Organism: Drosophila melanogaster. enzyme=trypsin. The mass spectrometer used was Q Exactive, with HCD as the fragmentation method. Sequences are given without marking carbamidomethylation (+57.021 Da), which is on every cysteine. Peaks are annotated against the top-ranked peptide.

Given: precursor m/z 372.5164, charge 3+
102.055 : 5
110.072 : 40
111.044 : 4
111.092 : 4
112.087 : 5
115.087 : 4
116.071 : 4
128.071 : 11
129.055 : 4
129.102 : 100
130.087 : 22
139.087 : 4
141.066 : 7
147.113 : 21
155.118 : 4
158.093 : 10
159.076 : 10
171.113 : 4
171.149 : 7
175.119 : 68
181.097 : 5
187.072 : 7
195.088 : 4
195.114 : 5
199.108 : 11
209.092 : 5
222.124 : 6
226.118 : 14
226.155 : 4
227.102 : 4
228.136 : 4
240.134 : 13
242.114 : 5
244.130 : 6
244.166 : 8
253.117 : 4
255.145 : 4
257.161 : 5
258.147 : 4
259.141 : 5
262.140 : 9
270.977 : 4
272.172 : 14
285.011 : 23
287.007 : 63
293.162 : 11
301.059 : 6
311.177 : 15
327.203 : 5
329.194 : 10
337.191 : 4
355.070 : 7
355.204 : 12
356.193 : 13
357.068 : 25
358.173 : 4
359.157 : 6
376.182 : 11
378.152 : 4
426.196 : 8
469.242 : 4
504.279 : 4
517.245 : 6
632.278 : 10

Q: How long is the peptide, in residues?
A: Length: 10 residues.

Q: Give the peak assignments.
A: y1 +K at 147.113, y2 +D at 262.140, y3 +N at 376.182, y4 +K at 504.279, b2 +[-17.0265]-QK at 240.134, b4 +AD at 426.196, y1-H2O at 129.102, y1-NH3 at 130.087, y2-H2O at 244.130, y3-H2O at 358.173, y3-NH3 at 359.157, b2-H2O at 222.124, b3-H2O at 293.162

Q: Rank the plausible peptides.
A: [-17.0265]-QKADADKNDK
Reliability: 99%

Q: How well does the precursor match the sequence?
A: Compared with the calculated m/z (372.5158), the error amounts to +1.7 ppm.

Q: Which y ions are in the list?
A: y1, y2, y3 and y4.